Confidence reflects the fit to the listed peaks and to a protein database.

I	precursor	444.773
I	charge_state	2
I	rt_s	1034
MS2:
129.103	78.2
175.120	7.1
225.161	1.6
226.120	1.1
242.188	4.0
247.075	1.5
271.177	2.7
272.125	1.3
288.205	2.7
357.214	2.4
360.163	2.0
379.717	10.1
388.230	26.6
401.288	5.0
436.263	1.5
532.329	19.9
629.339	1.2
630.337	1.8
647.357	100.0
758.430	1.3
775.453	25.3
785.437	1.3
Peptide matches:
  IKDMIIR (80%)
  LKDMIIR (15%)
Precursor neutral mass: 887.531 Da
Interpreted peaks, assuming the first: 175.120 is y1, 288.205 is y2, 401.288 is y3, 532.329 is y4, 647.357 is y5, 775.453 is y6, 388.230 is y6 2+, 242.188 is b2, 357.214 is b3, 271.177 is y2-NH3, 630.337 is y5-NH3, 758.430 is y6-NH3, 379.717 is y6-NH3 2+, 225.161 is b2-NH3, 436.263 is prec-NH3 2+, 247.075 is internal-DM, 360.163 is internal-DMI

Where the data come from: Organism(s): Desulfofundulus sp. TPOSR. Cell pellets sonicated in Tris-HCl, reduced (DTT), denatured (urea), alkylated (acrylamide), protein aggregation capture on magnetic beads, trypsin digestion, C8 cleanup; nanoLC C18 50 min gradient, Orbitrap Exploris 480 MS/MS, label-free quantification. Sample details: strain: TPOSR (DSM 110707); genome: GCF_011393055.1; material: cells; treatment: lactate (20 mM) as electron donor; time: mid-exponential phase. Proteolytic enzyme: trypsin. The spectra come from Orbitrap Exploris 480, and fragmentation was by HCD.